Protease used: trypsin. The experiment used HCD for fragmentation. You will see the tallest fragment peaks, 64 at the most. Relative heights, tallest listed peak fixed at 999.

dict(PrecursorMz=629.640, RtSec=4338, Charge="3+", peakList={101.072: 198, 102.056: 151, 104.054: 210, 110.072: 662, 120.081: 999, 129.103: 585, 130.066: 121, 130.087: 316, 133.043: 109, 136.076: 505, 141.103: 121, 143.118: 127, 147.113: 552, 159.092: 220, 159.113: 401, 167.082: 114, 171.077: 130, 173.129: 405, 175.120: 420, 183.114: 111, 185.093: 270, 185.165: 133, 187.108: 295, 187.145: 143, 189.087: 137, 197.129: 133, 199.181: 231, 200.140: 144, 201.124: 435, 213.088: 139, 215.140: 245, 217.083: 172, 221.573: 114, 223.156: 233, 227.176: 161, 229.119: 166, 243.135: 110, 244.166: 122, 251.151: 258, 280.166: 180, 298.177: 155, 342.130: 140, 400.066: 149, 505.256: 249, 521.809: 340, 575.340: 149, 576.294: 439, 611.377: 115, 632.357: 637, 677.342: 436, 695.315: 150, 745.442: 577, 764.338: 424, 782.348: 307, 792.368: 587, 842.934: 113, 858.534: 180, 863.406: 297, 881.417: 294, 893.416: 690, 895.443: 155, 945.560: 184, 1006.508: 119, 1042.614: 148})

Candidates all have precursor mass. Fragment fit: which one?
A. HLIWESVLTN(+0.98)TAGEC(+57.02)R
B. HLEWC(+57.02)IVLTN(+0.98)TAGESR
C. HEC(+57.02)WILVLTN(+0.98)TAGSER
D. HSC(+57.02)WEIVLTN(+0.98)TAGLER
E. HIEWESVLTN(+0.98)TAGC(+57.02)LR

HIEWESVLTN(+0.98)TAGC(+57.02)LR, candidate E.

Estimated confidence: 99%
Explained peaks: 102.056 [E immonium]; 110.072 [H immonium]; 133.043 [C(cam) immonium]; 159.092 [W immonium]; 175.120 [y1]; 223.156 [a2]; 251.151 [b2]; 505.256 [y4]; 576.294 [y5]; 677.342 [y6]; 695.315 [b5]; 764.338 [b6-H2O]; 782.348 [b6]; 792.368 [y7]; 863.406 [b7-H2O]; 881.417 [b7]; 893.416 [y8]; 1006.508 [y9]